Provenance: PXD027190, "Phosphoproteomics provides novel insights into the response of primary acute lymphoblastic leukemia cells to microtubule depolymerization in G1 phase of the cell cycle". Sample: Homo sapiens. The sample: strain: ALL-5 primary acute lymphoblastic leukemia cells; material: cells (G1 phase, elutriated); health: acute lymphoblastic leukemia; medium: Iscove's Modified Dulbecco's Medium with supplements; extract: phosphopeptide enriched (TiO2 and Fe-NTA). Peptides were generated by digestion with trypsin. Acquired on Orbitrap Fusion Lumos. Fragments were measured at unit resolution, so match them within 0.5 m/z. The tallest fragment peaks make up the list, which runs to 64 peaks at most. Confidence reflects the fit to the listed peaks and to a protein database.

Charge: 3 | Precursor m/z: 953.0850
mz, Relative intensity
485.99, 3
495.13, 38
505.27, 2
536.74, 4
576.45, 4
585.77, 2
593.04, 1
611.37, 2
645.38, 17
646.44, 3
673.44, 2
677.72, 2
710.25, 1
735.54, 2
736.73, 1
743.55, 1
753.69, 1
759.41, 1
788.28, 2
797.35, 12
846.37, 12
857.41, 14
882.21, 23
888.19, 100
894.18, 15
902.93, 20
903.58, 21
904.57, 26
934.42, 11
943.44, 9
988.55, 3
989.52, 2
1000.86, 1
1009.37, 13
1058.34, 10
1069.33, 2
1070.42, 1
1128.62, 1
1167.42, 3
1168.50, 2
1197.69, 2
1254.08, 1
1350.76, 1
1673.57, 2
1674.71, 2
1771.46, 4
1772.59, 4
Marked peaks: y6 at 988.55, y6^2 at 495.13, y7^2 +T(ph) at 585.77, y9^2 +AL at 677.72, y12^2 +SSY at 846.37, y13^2 +D at 903.58, y16^2 +PDP at 1058.34, b3 +(tmt)-GC(cam)E at 576.45, b8 at 1167.42, y7-H3PO4^2 at 536.74, y12-H3PO4^2 at 797.35, y14-H3PO4^2 at 902.93, b4-H3PO4 at 645.38, b6-H3PO4 at 857.41, b8-H3PO4 at 1069.33, y14-NH3^2 or y14-H2O^2 at 943.44, y15^2 or y16-H3PO4^2 at 1009.37, b4-H3PO4 isotope at 646.44, y6 isotope at 989.52, b8-H3PO4 isotope at 1070.42, b8 isotope at 1168.50
Possible identities:
#1 (tmt)-GC(cam)ES(ph)PDPDSSYALT(ph)PRTEEK(tmt)	98%
Modifications: a TMT 6/10/11-plex tag on the N-terminus, carbamidomethylation on C2, phosphorylation on S4, phosphorylation on T14 and a TMT 6/10/11-plex tag on K20
Chemical formula: C108[13C]8H185N27[15N]2O48P2S
Calculated mass: 2856.2332 Da
Precursor error: -0.0 ppm
Cleavages seen: 7 of 19
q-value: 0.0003
Source protein: Isoform 5 of Myocyte-specific enhancer factor 2C (MEF2C, Q06413-5)
Location: 115-134
Organism: Homo sapiens
Measured neutral mass: 2856.233 Da